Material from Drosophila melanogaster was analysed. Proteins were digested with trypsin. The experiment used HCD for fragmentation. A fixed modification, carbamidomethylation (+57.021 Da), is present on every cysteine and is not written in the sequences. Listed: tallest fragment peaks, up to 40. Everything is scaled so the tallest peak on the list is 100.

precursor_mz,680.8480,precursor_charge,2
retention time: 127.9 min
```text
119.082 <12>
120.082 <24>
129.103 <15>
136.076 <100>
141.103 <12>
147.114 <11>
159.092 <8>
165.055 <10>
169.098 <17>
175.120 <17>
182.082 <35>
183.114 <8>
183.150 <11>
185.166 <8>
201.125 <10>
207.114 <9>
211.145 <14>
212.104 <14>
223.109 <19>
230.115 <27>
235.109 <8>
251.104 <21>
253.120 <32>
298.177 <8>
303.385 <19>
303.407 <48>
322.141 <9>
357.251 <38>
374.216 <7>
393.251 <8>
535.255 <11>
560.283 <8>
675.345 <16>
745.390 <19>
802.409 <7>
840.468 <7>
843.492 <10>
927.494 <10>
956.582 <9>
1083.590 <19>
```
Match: TQFASPLISYAY
Reliability: fairly confident, 90%
Monoisotopic mass: 1359.6711 Da
Precursor error: +7.6 ppm
Share of listed intensity explained: 55%
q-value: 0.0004
Measured neutral mass: 1359.681 Da
Order not fixed by the main ion series: T1-Q2, F3-S5, P6-L7, I8-Y10
Fragment matches: 136.076 is immonium Y; 182.082 is y(1); 253.120 is y(2); 230.115 is b(2); 120.082 is immonium F; 251.104 is SY internal; 223.109 is SY-CO internal; 745.390 is b(7); 211.145 is PL internal; 212.104 is b(2)-H2O; 535.255 is b(5); 183.150 is PL-CO internal; 927.494 is b(9)-H2O; 201.125 is IS internal; 322.141 is SYA internal; 298.177 is SPL internal; 235.109 is y(2)-H2O; 183.114 is IS-H2O internal; 840.468 is b(8)-H2O